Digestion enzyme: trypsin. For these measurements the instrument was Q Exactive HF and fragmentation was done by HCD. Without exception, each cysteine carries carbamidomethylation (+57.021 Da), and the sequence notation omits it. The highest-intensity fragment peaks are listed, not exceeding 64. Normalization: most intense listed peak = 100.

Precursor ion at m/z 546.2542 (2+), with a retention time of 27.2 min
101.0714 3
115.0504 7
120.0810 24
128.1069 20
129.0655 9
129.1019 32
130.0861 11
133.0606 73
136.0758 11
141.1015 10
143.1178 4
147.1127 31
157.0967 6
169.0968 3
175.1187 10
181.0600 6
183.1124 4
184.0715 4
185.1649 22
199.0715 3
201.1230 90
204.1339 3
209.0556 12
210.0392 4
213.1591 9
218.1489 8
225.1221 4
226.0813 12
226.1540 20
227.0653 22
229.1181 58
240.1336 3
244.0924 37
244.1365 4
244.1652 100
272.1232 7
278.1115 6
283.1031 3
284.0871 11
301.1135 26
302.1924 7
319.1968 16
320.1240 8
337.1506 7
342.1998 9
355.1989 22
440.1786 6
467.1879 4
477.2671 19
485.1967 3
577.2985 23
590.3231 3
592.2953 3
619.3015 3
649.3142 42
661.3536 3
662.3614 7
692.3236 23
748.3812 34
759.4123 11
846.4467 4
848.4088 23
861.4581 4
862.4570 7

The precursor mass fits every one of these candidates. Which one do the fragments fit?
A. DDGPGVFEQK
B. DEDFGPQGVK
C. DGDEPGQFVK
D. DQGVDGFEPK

Result: D, DQGVDGFEPK. Totals of matched b and y ions: 2 for A, 1 for B, 1 for C and 7 for D.

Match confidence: near certain, 99%
Peak labels: 101.0714 (Imm-Q), 120.0810 (Imm-F), 129.1019 (y(1)-H2O), 130.0861 (y(1)-NH3), 147.1127 (y(1)), 226.0813 (b(2)-H2O), 226.1540 (y(2)-H2O), 227.0653 (b(2)-NH3), 244.0924 (b(2)), 244.1652 (y(2)), 272.1232 (internal GVD), 283.1031 (b(3)-H2O), 284.0871 (b(3)-NH3), 301.1135 (b(3)), 320.1240 (internal DGF), 355.1989 (y(3)-H2O), 577.2985 (y(5)), 692.3236 (y(6)), 848.4088 (y(8))